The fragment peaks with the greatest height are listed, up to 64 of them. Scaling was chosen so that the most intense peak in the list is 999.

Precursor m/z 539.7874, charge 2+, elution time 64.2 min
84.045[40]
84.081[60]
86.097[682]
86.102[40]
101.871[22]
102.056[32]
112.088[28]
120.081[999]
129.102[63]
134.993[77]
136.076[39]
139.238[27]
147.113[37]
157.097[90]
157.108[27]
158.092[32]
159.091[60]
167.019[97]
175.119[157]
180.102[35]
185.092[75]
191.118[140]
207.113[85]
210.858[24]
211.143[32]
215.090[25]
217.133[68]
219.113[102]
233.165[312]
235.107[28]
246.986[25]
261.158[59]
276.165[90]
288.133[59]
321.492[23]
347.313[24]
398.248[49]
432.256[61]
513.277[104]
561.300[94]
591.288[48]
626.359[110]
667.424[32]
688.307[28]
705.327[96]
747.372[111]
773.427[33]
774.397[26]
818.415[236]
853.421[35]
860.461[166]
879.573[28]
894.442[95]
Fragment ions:
mz,ion
84.05,immonium E-H2O
86.10,immonium L/I
102.06,immonium E
112.09,immonium R-NH3
120.08,immonium F
157.11,y1-H2O
158.09,y1-NH3
159.09,immonium W
175.12,y1
233.17,a2
261.16,b2
276.17,y2
591.29,y4
688.31,y5-NH3
705.33,y5
818.42,y6
Match: FILNWETR - 95%
Modifications: none
Calculated mass: 1077.5607 Da
Mass error: -0.4 ppm
Explained intensity: 57%
Stretches of unproven order: F1-I2, W5-E6

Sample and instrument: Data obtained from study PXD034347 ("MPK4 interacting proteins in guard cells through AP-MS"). Organism: Arabidopsis thaliana. Experimental condition: treatment: bait: anti-FLAG immunoprecipitation; extract: anti-FLAG immunoprecipitate. Proteins were proteolysed with trypsin. Acquisition details: instrument Q Exactive, fragmentation HCD.